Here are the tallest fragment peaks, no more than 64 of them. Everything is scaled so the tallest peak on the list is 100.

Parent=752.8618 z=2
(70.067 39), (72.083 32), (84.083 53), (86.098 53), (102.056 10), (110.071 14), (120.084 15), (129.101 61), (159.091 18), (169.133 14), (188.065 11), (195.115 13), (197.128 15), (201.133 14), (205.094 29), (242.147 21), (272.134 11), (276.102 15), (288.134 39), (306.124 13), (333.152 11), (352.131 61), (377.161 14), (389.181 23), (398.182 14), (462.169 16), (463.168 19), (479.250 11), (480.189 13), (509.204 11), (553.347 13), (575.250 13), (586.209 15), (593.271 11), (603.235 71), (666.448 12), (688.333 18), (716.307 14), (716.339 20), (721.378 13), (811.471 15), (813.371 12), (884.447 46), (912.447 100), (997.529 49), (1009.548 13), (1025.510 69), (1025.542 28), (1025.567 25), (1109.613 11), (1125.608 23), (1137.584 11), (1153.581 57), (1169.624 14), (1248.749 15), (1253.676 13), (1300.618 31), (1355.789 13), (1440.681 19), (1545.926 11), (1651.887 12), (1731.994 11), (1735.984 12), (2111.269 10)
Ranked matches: {"SEDDRLPVIQM[+15.9949]W": 0.99}
Modifications: oxidation on M11 | Theoretical neutral mass: 1503.7028 Da | Matched intensity: 50% | Bond coverage: 6 of 11 | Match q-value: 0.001 | From protein: Protein transport protein Sec31A (SEC31A, O94979) | Protein positions: 233-244 | Protein's organism: Homo sapiens | Observed mass: 1503.709 Da | Residues whose order the peaks leave open: S1-R5, L6-P7
Peak labels:
* 70.07 = immonium P
* 86.10 = immonium L/I
* 102.06 = immonium E
* 159.09 = immonium W
* 169.13 = PV-CO internal
* 197.13 = PV internal
* 205.09 = y1
* 242.15 = IQ internal
* 272.13 = DR internal
* 276.10 = QM[+15.9949] internal
* 288.13 = y2-CH4SO
* 352.13 = y2
* 389.18 = IQM[+15.9949] internal
* 398.18 = b7-H2O^2+
* 463.17 = y3-NH3
* 480.19 = y3
* 586.21 = b5-NH3
* 593.27 = y4
* 603.24 = b5
* 813.37 = b7
* 884.45 = a8
* 912.45 = b8
* 1109.61 = y9-CH4SO
* 1153.58 = b10
* 1300.62 = b11

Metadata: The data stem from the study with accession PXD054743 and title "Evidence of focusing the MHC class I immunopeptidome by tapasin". The sample was obtained from Homo sapiens. Sample conditions: strain: LCL 721.220; material: B-lymphoblast cell line; genotype: HLA-B*44:02 with tapasin; extract: MHC class I immunoaffinity purified peptides, acid eluted; fraction: 6. There was no protease digestion in this experiment. Instrument = TripleTOF 5600.